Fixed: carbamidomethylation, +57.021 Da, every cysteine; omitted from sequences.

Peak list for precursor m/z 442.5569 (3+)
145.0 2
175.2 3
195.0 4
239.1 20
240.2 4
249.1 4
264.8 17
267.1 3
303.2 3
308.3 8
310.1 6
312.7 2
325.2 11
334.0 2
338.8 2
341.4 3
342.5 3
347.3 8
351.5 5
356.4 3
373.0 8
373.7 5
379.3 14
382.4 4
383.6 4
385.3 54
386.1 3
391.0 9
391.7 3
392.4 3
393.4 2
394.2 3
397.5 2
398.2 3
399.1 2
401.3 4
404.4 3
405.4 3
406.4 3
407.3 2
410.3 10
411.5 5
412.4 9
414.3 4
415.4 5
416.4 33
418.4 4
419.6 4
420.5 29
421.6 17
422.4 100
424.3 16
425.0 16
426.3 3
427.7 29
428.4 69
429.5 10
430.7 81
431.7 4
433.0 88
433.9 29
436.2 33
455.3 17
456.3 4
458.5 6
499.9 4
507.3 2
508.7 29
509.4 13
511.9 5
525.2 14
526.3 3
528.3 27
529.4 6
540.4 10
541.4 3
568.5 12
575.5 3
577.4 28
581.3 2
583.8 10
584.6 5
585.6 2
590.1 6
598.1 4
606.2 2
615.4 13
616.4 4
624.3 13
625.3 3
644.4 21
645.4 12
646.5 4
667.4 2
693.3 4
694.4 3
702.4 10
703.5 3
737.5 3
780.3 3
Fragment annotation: 175.2 = y1 | 264.8 = y4²⁺ | 303.2 = y2 | 308.3 = y5²⁺ | 310.1 = b2 | 385.3 = y10³⁺ | 508.7 = y9²⁺ | 525.2 = b4 | 526.3 = b4 13C | 528.3 = y4 | 529.4 = y4 13C | 577.4 = y10²⁺ | 615.4 = y5 | 616.4 = y5 13C | 624.3 = b5 | 625.3 = b5 13C | 702.4 = y6 | 703.5 = y6 13C
Peptide call: (carb)-EHTNVSSPQKR (good)
Mods: carbamylation on the N-terminus | Calculated mass: 1324.6484 Da | Share of listed intensity explained: 21% | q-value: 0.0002 | Observed mass: 1324.649 Da

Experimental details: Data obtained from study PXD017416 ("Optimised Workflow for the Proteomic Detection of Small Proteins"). The sample was sourced from Bacillus subtilis subsp. subtilis str. 168. Conditions of this sample: strain: 168 trp+; material: cells; extract: Lys-C digest; method: LTQ Orbitrap Elite, CID. MS/MS fragmentation: CID. Fragment m/z values are accurate only to about 0.5.